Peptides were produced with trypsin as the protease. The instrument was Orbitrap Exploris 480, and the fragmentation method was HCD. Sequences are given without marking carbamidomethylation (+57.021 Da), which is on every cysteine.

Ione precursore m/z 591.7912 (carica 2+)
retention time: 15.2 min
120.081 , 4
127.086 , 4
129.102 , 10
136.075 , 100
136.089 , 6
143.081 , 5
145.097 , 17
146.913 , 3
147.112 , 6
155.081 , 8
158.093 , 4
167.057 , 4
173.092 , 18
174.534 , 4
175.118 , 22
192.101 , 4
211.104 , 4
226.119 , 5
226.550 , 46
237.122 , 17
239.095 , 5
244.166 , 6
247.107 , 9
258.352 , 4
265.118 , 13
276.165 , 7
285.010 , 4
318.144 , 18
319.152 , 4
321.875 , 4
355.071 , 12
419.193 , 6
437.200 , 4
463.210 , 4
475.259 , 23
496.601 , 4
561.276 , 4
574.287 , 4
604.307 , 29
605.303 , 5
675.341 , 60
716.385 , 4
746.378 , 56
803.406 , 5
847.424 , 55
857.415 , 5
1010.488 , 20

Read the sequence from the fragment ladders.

The precursor at m/z 591.7912, charge 2+, has a neutral mass of 1181.568 Da.

y series read C-terminus first; origin at water plus a proton (19.018):
y1 175.118: +156.100 = R
y2 276.165: +101.047 = T
y4 475.259: +199.094 = possibly A + Q (order not shown)
y5 604.307: +129.048 = E
y6 675.341: +71.034 = A
y7 746.378: +71.037 = A
y8 847.424: +101.046 = T
y9 1010.488: +163.064 = Y
Going from the last y ion to the whole peptide (MH+): 172.09 = possibly A + T (order not shown)

b series, read from the N-terminus, starting from a proton (1.007):
b2 173.092: +172.085 = possibly A + T (order not shown)
b4 437.200: +264.108 = possibly T + Y (order not shown)

Reading, N- to C-terminus: <gap 172.085>YTAAE<gap 199.094>TR (unresolved stretches are given as masses).

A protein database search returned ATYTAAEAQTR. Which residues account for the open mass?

- AT: calculated 172.085, observed 172.085
- AQ: calculated 199.096, observed 199.094
Whole peptide: calculated 1181.568 Da, measured 1181.568.

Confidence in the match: 99%
Assigned peaks:
* 136.075 = imm(Y)
* 143.081 = AA internal
* 145.097 = a2
* 155.081 = b2-H2O
* 158.093 = y1-NH3
* 173.092 = b2
* 175.118 = y1
* 237.122 = TY-CO internal
* 247.107 = TY-H2O internal
* 265.118 = TY internal
* 276.165 = y2
* 318.144 = b3-H2O
* 419.193 = b4-H2O
* 437.200 = b4
* 475.259 = y4
* 604.307 = y5
* 675.341 = y6
* 746.378 = y7
* 847.424 = y8
* 1010.488 = y9